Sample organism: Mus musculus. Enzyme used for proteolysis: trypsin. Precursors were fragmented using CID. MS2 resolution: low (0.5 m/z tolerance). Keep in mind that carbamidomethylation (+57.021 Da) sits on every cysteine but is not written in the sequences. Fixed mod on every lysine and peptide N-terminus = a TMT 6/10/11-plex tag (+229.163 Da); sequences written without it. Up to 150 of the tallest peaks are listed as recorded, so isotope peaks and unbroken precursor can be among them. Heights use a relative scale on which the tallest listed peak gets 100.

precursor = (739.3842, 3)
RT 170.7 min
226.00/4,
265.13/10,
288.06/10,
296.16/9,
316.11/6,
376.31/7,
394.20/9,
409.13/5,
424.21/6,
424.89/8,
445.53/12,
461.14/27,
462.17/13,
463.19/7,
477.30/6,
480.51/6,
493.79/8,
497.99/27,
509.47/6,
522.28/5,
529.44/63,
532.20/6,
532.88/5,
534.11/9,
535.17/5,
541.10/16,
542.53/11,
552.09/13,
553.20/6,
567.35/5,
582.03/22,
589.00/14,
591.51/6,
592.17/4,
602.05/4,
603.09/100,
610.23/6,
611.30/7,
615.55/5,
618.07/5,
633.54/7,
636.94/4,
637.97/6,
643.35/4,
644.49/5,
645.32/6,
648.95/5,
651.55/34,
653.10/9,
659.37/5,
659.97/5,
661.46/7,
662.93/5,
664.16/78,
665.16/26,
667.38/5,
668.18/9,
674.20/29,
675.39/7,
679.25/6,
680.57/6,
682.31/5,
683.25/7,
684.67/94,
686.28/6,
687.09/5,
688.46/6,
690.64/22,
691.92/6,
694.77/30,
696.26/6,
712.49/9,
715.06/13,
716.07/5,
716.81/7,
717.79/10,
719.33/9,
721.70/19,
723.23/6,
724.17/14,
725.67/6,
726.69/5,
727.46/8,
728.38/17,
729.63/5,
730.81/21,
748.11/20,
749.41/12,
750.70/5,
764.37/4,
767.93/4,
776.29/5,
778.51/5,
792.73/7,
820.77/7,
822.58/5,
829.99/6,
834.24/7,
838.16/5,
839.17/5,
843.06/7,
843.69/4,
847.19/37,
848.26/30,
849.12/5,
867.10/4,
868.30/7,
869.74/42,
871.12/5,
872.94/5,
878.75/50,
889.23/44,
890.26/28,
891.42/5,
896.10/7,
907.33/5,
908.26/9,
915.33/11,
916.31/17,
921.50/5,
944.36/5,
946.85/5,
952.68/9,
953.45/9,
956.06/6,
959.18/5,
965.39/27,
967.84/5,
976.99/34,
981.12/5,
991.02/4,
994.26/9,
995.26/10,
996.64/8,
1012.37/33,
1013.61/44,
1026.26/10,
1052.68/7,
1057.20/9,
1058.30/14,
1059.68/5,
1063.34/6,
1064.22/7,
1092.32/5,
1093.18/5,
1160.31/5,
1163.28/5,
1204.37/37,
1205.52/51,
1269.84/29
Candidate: S[Phospho]PGLPQPAFPPGQTAPVVF
Probability: 75%
Next best: none found
Observed mass: 2215.131 Da
Peaks accounted for:
y2+	265.13
y4+	461.14
b7++	493.79
y5+	532.20
b9++	603.09
b10++	651.55
b4+	664.16
b4+ iso1	665.16
b12-H2O++ or y14-H2O++	719.33
b12++	728.38
b15++	878.75
b6+	889.23
b6+ iso1	890.26
y9+	915.33
b18-H3PO4++ or b17++	976.99
y10+	1012.37
b9+	1204.37